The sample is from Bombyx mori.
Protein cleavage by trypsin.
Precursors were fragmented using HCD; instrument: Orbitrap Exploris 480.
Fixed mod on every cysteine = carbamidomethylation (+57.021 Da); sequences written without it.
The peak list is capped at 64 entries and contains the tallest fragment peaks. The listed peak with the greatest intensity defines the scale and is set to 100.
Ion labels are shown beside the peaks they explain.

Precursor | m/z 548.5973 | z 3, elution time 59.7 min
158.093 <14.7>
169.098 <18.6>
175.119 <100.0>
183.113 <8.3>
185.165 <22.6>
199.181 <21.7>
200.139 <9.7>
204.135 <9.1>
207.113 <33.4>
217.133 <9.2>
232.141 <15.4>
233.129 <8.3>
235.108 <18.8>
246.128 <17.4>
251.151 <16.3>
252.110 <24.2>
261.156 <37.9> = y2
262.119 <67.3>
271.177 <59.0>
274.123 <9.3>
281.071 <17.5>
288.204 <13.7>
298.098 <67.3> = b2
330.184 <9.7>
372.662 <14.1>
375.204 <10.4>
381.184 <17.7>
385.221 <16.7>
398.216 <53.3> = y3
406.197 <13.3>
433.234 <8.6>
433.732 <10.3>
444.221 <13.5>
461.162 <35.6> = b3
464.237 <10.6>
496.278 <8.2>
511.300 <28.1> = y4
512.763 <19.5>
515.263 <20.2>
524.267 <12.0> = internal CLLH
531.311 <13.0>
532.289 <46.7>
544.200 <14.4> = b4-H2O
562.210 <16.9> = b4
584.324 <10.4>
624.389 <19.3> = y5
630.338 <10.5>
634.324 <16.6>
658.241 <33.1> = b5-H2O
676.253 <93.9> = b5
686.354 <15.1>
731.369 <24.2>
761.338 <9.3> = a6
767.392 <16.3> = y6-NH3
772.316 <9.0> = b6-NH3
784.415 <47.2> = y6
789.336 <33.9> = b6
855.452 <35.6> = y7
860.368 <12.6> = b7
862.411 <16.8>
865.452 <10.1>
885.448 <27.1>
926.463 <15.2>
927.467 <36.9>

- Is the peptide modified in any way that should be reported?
  No reportable modification.

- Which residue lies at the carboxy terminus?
  Lysine (K)

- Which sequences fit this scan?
  CHYTNIACLLHNK - very strong, 99%